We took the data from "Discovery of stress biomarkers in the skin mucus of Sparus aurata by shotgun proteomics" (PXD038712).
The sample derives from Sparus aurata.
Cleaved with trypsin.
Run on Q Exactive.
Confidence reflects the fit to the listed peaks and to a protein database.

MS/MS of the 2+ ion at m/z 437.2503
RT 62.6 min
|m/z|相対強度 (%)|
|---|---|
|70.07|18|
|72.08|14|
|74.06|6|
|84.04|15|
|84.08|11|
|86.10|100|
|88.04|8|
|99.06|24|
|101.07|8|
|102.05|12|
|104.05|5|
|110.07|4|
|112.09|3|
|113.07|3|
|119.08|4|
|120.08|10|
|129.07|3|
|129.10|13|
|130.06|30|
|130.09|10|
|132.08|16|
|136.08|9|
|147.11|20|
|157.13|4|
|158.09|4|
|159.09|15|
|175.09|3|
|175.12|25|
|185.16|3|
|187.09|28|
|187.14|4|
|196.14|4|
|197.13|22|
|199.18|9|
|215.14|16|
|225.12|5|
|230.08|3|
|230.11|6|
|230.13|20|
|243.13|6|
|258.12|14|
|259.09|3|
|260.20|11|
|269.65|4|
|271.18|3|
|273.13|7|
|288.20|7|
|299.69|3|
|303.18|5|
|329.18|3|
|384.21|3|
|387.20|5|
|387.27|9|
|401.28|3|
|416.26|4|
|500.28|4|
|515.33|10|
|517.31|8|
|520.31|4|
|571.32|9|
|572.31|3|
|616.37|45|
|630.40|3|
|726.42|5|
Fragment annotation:
175.12 → y1 +R
288.20 → y2 +L
387.27 → y3 +V
515.33 → y4 +Q
616.37 → y5 +T
258.12 → b2 +AW
158.09 → y1-NH3
271.18 → y2-NH3
299.69 → y5-H2O^2
230.13 → a2
329.18 → internal TQV
72.08 → V immonium
74.06 → T immonium
84.04 → Q-NH3 immonium
86.10 → L/I immonium
101.07 → Q immonium
112.09 → R-NH3 immonium
159.09 → W immonium
Hits:
- AWTQVLR | 0.98
Modified residues: none
Formula: C40H64N12O10
Mass error: -0.9 ppm
Bond coverage: 5 of 6
Organism: Sparus aurata